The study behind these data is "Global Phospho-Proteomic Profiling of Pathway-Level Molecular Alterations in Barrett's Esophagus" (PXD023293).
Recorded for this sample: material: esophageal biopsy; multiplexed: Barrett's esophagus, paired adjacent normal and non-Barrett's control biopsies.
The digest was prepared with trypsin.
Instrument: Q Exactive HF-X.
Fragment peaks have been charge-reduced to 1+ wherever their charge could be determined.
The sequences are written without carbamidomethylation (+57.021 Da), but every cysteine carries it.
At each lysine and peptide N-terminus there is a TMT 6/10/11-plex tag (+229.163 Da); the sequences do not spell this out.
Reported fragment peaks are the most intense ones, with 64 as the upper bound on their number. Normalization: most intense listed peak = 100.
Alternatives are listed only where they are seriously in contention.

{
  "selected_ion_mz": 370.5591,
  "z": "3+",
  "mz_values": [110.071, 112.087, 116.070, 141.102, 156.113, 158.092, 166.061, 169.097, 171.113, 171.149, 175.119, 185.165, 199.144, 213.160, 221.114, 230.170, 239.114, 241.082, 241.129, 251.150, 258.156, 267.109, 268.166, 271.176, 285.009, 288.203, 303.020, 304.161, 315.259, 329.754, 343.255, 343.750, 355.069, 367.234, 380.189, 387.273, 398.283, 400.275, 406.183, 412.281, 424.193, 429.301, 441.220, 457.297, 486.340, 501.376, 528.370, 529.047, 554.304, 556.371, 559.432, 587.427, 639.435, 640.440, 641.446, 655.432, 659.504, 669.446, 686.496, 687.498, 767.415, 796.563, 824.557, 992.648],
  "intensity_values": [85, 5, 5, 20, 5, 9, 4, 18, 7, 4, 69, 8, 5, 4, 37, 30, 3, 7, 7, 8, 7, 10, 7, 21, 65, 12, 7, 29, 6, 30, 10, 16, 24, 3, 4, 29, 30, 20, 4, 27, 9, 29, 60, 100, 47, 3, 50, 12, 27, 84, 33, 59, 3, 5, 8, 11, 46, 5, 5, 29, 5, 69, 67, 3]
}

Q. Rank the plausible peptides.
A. {"LGGVLHER": "99%"}

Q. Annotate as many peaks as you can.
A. {"110.071": "imm(H)", "112.087": "imm(R-NH3)", "158.092": "y1-NH3", "175.119": "y1", "221.114": "y3^2", "230.170": "intact tag", "304.161": "y2", "315.259": "a1", "343.255": "b1", "400.275": "b2", "424.193": "y3-NH3", "429.301": "a3", "441.220": "y3", "457.297": "b3", "528.370": "a4", "554.304": "y4", "556.371": "b4", "669.446": "b5", "767.415": "y7"}

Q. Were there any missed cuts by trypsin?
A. No site was missed.

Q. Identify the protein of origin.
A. Microtubule-actin cross-linking factor 1, isoforms 1/2/3/4/5 (MACF1, Q9UPN3), residues 4449 to 4456.

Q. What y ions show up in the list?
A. y1, y2, y3, y4 and y7.

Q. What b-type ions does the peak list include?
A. b1, b2, b3, b4 and b5.